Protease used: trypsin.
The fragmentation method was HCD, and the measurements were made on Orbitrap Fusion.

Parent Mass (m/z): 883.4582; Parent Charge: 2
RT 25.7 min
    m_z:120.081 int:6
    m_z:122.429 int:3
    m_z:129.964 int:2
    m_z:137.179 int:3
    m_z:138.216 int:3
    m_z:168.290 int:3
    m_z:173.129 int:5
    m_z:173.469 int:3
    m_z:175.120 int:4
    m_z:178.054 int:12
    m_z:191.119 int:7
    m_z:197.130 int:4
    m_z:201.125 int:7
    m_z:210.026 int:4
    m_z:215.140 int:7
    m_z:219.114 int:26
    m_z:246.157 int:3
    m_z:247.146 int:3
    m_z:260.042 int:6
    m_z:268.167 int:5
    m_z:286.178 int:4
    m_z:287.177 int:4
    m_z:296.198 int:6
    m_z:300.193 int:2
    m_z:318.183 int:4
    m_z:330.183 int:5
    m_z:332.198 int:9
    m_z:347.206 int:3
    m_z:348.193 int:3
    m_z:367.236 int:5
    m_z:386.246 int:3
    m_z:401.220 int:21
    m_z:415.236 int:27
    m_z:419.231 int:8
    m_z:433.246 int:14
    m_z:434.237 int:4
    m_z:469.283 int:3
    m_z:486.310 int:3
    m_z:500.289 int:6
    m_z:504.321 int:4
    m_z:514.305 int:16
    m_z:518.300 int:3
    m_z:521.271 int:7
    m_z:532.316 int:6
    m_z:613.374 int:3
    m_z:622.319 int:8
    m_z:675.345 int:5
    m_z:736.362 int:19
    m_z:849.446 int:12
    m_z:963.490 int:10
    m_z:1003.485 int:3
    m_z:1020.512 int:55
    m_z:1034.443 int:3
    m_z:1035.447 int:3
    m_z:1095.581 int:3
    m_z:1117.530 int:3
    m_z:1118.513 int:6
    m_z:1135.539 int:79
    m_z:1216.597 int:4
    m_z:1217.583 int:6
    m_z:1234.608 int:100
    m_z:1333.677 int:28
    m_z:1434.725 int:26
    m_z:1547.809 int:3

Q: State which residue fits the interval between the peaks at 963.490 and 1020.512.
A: The difference is 57.022, which corresponds to glycine (G), residue mass 57.021.

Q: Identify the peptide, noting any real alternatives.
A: FAITVVDGNLNTSSTAR
Certainty: confident, 99%

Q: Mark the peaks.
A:
175.120: y1
246.157: y2
347.206: y3
434.237: y4
521.271: y5
622.319: y6
736.362: y7
849.446: y8
963.490: y9
1020.512: y10
1135.539: y11
1234.608: y12
1333.677: y13
1434.725: y14
1547.809: y15
219.114: b2
332.198: b3
433.246: b4
532.316: b5
330.183: y3-NH3
1003.485: y10-NH3
1117.530: y11-H2O
1118.513: y11-NH3
1216.597: y12-H2O
1217.583: y12-NH3
415.236: b4-H2O
514.305: b5-H2O
613.374: b6-H2O
191.119: a2
504.321: a5
173.129: TV-CO internal
197.130: IT-H2O internal
201.125: TV internal
215.140: IT internal
268.167: AIT-H2O internal
286.178: AIT internal
300.193: TVV internal
120.081: immonium F

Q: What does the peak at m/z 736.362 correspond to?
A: The signal at m/z 736.362 corresponds to y7, namely the last 7 residues (NTSSTAR), charge 1+.

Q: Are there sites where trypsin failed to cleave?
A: The peptide contains none.

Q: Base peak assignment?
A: The peak at m/z 1234.608 is assigned to y12, which represents the last 12 residues (VDGNLNTSSTAR), charge 1+.